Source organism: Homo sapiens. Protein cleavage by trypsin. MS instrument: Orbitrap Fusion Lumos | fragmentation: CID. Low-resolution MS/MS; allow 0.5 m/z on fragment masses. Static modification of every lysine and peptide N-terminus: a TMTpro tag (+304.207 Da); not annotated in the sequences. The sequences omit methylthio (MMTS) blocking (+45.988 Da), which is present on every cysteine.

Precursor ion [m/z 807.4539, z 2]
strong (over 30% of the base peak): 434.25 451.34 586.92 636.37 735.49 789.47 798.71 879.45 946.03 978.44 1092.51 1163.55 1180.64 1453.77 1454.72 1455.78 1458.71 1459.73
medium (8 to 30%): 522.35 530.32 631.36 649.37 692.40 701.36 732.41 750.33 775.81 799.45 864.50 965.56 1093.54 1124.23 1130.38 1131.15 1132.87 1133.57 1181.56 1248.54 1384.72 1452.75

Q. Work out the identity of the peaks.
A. b1 434.25, y1 451.34, y2 522.35, b3-H2O 631.36, y3 636.37, b3 649.37, b4-H2O 732.41, y4 735.49, b4 750.33, prec-H2O++ 798.71, y5 864.50, b5 879.45, y6 965.56, b6 978.44, b7 1092.51, b8 1163.55, y8 1180.64, y8 iso1 1181.56

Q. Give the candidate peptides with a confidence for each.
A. ESQTEVNAK
Confidence in the match: 0.99
Lower-ranked matches: none

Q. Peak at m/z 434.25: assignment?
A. At m/z 434.25 the ion is b1, which denotes the first residue (E), charge 1+.